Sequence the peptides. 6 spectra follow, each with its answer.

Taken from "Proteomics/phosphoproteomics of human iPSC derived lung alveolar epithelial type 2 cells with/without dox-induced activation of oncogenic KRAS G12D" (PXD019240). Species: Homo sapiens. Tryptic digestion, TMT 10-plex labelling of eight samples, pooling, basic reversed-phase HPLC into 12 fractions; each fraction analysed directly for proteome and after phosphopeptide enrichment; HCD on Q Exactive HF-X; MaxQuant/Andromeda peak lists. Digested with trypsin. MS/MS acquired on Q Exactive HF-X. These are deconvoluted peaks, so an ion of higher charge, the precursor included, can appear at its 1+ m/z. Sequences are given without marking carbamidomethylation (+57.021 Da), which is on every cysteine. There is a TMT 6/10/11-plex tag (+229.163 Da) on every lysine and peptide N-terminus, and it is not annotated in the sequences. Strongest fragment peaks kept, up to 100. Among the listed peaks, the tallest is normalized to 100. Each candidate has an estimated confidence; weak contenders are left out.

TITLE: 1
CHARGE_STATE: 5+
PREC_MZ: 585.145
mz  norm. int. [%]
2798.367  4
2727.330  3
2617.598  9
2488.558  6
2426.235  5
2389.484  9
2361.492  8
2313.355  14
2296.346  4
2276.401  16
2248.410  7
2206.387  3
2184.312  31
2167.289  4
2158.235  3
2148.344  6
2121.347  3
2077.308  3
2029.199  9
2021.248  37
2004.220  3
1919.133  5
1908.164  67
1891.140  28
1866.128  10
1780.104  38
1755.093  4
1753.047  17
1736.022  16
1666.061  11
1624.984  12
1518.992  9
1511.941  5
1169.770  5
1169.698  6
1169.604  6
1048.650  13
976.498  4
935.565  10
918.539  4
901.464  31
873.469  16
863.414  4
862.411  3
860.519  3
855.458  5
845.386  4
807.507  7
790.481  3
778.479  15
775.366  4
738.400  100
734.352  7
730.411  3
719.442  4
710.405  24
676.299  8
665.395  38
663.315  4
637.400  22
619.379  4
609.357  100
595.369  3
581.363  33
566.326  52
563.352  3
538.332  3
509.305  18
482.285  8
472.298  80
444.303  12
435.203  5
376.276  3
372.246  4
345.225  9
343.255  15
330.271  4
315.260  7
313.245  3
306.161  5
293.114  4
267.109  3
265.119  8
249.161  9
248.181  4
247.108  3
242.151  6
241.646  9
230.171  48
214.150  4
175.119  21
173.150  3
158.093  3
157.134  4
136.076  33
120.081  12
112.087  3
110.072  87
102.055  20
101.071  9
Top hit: LEHEYIQNFKILQAGFKR (prob. 99%)
Bond coverage: 13 of 17
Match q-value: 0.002
From protein: Microtubule-associated protein RP/EB family member 1 (MAPRE1, Q15691)
Protein positions: 67-84
Stretches of unproven order: K10-I11, A14-K17
Marked peaks:
* 175.12 = y1
* 807.51 = y5
* 935.57 = y6
* 1048.65 = y7
* 1518.99 = y9
* 1666.06 = y10
* 1780.10 = y11
* 1908.16 = y12
* 2021.25 = y13
* 2184.31 = y14
* 2313.36 = y15
* 343.26 = b1
* 472.30 = b2
* 609.36 = b3
* 738.40 = b4
* 901.46 = b5
* 158.09 = y1-NH3
* 719.44 = y4-NH3
* 790.48 = y5-NH3
* 918.54 = y6-NH3
* 1891.14 = y12-NH3
* 2004.22 = y13-NH3
* 2167.29 = y14-NH3
* 2296.35 = y15-NH3
* 315.26 = a1
* 444.30 = a2
* 710.41 = a4
* 873.47 = a5
* 242.15 = IQ internal
* 265.12 = EY-CO internal
* 267.11 = EH internal
* 293.11 = EY internal
* 619.38 = NFK internal
* 101.07 = imm Q
* 102.06 = imm E
* 110.07 = imm H
* 112.09 = imm R-NH3
* 120.08 = imm F
* 136.08 = imm Y
* 230.17 = cleaved tag

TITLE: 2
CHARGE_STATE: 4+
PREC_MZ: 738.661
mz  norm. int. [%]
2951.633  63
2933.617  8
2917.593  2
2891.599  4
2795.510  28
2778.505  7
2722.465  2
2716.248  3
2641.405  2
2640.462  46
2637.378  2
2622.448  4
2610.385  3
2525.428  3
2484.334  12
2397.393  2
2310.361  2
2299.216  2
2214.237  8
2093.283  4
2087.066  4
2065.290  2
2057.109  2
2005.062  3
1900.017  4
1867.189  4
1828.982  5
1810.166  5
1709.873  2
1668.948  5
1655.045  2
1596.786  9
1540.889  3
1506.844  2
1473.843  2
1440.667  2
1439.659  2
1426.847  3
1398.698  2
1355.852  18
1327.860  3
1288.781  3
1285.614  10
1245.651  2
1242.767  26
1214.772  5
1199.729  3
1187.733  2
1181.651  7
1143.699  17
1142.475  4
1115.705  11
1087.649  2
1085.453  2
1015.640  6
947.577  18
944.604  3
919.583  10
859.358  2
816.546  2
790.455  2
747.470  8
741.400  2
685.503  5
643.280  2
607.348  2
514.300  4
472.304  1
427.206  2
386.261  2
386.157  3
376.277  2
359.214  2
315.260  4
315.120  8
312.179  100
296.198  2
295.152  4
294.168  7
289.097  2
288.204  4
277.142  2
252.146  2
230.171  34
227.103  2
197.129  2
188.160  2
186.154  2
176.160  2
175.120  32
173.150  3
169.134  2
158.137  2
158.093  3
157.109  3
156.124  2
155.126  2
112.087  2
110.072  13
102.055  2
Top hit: ICSKPVVLPKGPESESEDHR (prob. 99%)
Bond coverage: 11 of 19
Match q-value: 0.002
From protein: DNA-dependent protein kinase catalytic subunit (PRKDC, P78527)
Protein positions: 490-509
Stretches of unproven order: I1-K4, P5-V6, P9-K10, P12-E13, S14-E15, S16-E17
Marked peaks:
* 175.12 = y1
* 312.18 = y2
* 427.21 = y3
* 643.28 = y5
* 859.36 = y7
* 1085.45 = y9
* 1142.48 = y10
* 1596.79 = y12
* 1709.87 = y13
* 2005.06 = y16
* 947.58 = b4
* 1143.70 = b6
* 1242.77 = b7
* 1355.85 = b8
* 1810.17 = b10
* 1867.19 = b11
* 2093.28 = b13
* 2525.43 = b17
* 2640.46 = b18
* 157.11 = y1-H2O
* 158.09 = y1-NH3
* 294.17 = y2-H2O
* 295.15 = y2-NH3
* 2622.45 = b18-H2O
* 315.26 = a1
* 919.58 = a4
* 1115.71 = a6
* 1214.77 = a7
* 1327.86 = a8
* 2065.29 = a13
* 2951.63 = parent
* 169.13 = PV-CO internal
* 197.13 = PV internal
* 227.10 = PE internal
* 296.20 = PVV internal
* 102.06 = imm E
* 110.07 = imm H
* 112.09 = imm R-NH3
* 230.17 = cleaved tag

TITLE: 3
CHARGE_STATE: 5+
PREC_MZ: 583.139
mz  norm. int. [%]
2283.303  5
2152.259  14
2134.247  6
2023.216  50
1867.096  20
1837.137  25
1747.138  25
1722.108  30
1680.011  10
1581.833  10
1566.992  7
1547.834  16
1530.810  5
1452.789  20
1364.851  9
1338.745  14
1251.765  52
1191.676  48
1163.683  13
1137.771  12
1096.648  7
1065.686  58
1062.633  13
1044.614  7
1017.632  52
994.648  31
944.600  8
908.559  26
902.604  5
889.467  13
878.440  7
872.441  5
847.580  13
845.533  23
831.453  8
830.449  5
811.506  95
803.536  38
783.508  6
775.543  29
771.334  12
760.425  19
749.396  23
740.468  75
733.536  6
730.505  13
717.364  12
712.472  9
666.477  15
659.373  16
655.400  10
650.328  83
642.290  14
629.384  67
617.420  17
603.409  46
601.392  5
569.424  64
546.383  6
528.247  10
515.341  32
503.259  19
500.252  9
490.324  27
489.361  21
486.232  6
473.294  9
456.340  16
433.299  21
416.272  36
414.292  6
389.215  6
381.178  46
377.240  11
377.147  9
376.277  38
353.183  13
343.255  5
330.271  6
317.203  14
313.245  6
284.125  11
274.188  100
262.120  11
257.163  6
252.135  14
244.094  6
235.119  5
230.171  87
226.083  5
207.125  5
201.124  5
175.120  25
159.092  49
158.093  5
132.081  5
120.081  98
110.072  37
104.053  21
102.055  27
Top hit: SVVNMEWDKIWAFNKK (prob. 99%)
Bond coverage: 15 of 15
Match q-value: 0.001
From protein: Bifunctional glutamate/proline--tRNA ligase (EPRS1, P07814)
Protein positions: 483-498
Stretches of unproven order: none
Marked peaks:
* 376.28 = y1
* 733.54 = y2
* 847.58 = y3
* 994.65 = y4
* 1065.69 = y5
* 1251.77 = y6
* 1364.85 = y7
* 1722.11 = y8
* 1837.14 = y9
* 2023.22 = y10
* 2152.26 = y11
* 2283.30 = y12
* 317.20 = b1
* 416.27 = b2
* 515.34 = b3
* 629.38 = b4
* 760.43 = b5
* 889.47 = b6
* 1547.83 = b9
* 2134.25 = y11-H2O
* 872.44 = b6-NH3
* 1530.81 = b9-NH3
* 601.39 = a4
* 659.37 = WDK internal
* 102.06 = imm E
* 104.05 = imm M
* 120.08 = imm F
* 159.09 = imm W
* 230.17 = cleaved tag

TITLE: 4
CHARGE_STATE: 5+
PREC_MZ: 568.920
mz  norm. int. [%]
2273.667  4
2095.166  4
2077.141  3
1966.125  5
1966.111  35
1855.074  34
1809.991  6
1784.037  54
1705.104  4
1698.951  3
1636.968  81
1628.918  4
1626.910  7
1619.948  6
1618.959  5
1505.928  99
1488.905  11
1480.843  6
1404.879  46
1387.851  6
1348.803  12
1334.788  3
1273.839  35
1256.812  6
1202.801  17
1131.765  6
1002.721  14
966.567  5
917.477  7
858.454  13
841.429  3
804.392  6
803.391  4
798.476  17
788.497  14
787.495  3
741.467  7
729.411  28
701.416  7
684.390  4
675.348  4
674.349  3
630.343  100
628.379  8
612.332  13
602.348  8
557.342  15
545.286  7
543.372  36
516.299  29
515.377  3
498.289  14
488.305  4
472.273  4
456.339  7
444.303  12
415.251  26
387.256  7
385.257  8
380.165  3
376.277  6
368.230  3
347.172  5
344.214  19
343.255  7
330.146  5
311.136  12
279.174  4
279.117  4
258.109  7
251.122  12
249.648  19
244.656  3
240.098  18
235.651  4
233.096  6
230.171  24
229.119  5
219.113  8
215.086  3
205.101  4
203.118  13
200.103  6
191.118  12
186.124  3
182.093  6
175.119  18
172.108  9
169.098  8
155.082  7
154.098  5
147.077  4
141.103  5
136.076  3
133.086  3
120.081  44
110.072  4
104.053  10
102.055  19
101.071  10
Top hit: NATNVEQAFMTMAAEIKKR (prob. 99%)
Bond coverage: 16 of 18
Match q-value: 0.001
From protein: Ras-related protein Rab-1B (RAB1B, Q9H0U4)
Protein positions: 154-172
Stretches of unproven order: I16-K18
Marked peaks:
* 175.12 = y1
* 1002.72 = y4
* 1131.77 = y5
* 1202.80 = y6
* 1273.84 = y7
* 1404.88 = y8
* 1505.93 = y9
* 1636.97 = y10
* 1784.04 = y11
* 1855.07 = y12
* 344.21 = b1
* 415.25 = b2
* 516.30 = b3
* 630.34 = b4
* 729.41 = b5
* 858.45 = b6
* 1256.81 = y7-NH3
* 1387.85 = y8-NH3
* 1488.91 = y9-NH3
* 1618.96 = y10-H2O
* 1619.95 = y10-NH3
* 1966.11 = y13-NH3
* 2095.17 = y14-NH3
* 498.29 = b3-H2O
* 612.33 = b4-H2O
* 841.43 = b6-NH3
* 387.26 = a2
* 488.31 = a3
* 602.35 = a4
* 701.42 = a5
* 172.11 = QA-CO internal
* 191.12 = AF-CO internal
* 200.10 = QA internal
* 205.10 = MT-CO internal
* 215.09 = MT-H2O internal
* 219.11 = AF internal
* 229.12 = VE internal
* 233.10 = MT internal
* 240.10 = EQ-H2O internal
* 251.12 = FM-CO internal
* 258.11 = EQ internal
* 279.12 = FM internal
* 347.17 = QAF internal
* 380.17 = FMT internal
* 101.07 = imm Q
* 102.06 = imm E
* 104.05 = imm M
* 120.08 = imm F
* 230.17 = cleaved tag

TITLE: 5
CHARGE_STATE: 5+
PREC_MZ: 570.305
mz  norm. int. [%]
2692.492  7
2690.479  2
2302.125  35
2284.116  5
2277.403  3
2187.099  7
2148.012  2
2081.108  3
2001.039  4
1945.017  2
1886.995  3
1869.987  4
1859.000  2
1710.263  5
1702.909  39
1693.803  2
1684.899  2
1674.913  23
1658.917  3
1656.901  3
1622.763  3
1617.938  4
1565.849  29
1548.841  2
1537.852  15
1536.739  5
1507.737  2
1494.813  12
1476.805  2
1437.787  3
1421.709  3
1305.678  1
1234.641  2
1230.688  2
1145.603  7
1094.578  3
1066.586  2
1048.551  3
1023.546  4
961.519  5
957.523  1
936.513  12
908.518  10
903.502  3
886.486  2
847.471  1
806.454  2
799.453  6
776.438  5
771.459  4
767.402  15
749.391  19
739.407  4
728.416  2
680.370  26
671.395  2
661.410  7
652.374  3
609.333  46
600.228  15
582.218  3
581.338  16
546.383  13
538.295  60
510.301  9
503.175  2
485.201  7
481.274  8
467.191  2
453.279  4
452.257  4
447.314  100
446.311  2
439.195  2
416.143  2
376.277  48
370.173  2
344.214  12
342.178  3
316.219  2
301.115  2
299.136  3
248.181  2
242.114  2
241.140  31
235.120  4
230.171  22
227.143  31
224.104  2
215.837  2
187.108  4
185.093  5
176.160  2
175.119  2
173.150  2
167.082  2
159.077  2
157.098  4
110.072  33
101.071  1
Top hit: GGHGAASPSEKGAHPSGGADDVAK (prob. 99%)
Bond coverage: 18 of 23
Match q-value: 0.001
From protein: Cytoskeleton-associated protein 4 (CKAP4, Q07065)
Protein positions: 11-34
Stretches of unproven order: G1-G2, P8-K11
Marked peaks:
* 376.28 = y1
* 447.31 = y2
* 546.38 = y3
* 661.41 = y4
* 776.44 = y5
* 847.47 = y6
* 961.52 = y8
* 1048.55 = y9
* 1145.60 = y10
* 2081.11 = y17
* 344.21 = b2
* 481.27 = b3
* 241.14 = b3(2+)
* 538.30 = b4
* 609.33 = b5
* 680.37 = b6
* 767.40 = b7
* 1437.79 = b11
* 1494.81 = b12
* 1565.85 = b13
* 1702.91 = b14
* 1887.00 = b16
* 2001.04 = b18
* 2187.10 = b20
* 2302.13 = b21
* 886.49 = y7-H2O
* 749.39 = b7-H2O
* 1476.81 = b12-H2O
* 1684.90 = b14-H2O
* 2284.12 = b21-H2O
* 316.22 = a2
* 453.28 = a3
* 510.30 = a4
* 581.34 = a5
* 652.37 = a6
* 739.41 = a7
* 1537.85 = a13
* 1674.91 = a14
* 1859.00 = a16
* 157.10 = SP-CO internal
* 159.08 = AS internal
* 167.08 = SP-H2O internal
* 185.09 = SP internal
* 224.10 = PSG-H2O internal
* 235.12 = HP internal
* 242.11 = PSG internal
* 299.14 = PSGG internal
* 301.12 = GGAD internal
* 370.17 = PSGGA internal
* 485.20 = PSGGAD internal
* 671.40 = PSEK internal
* 728.42 = PSEKG internal
* 799.45 = PSEKGA internal
* 110.07 = imm H
* 230.17 = cleaved tag

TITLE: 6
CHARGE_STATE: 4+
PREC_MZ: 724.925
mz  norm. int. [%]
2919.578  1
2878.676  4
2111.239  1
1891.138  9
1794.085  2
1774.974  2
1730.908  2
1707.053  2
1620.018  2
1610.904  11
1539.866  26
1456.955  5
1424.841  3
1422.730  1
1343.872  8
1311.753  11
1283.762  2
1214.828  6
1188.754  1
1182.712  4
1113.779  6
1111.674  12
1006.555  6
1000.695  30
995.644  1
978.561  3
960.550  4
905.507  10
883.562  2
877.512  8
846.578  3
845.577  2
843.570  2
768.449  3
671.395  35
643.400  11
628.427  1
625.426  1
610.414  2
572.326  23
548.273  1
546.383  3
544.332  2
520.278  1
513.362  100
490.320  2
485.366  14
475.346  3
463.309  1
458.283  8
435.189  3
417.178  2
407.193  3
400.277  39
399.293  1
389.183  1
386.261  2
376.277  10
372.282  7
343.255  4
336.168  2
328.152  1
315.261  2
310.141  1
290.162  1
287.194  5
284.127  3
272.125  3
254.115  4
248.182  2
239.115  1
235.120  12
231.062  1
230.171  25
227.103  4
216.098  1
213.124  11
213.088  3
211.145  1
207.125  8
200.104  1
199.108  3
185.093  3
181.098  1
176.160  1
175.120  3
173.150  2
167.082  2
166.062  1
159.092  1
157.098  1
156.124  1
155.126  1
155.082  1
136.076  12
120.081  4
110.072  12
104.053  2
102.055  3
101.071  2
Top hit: LDNVPHTPSSYIETLPKAVK (prob. 99%)
Bond coverage: 18 of 19
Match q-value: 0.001
From protein: Nucleosome assembly protein 1-like 4 (NAP1L4, Q99733)
Protein positions: 45-64
Stretches of unproven order: P16-K17
Marked peaks:
* 376.28 = y1
* 475.35 = y2
* 546.38 = y3
* 1000.70 = y5
* 1113.78 = y6
* 1214.83 = y7
* 1343.87 = y8
* 1456.96 = y9
* 1620.02 = y10
* 1707.05 = y11
* 1794.09 = y12
* 1891.14 = y13
* 343.26 = b1
* 458.28 = b2
* 572.33 = b3
* 671.40 = b4
* 768.45 = b5
* 905.51 = b6
* 1006.56 = b7
* 2111.24 = y15-H2O
* 1422.73 = b11-H2O
* 315.26 = a1
* 544.33 = a3
* 643.40 = a4
* 877.51 = a6
* 978.56 = a7
* 254.12 = PSS-H2O internal
* 272.13 = PSS internal
* 336.17 = PHT internal
* 435.19 = PSSY internal
* 548.27 = PSSYI internal
* 625.43 = PKAV internal
* 102.06 = imm E
* 110.07 = imm H
* 136.08 = imm Y
* 230.17 = cleaved tag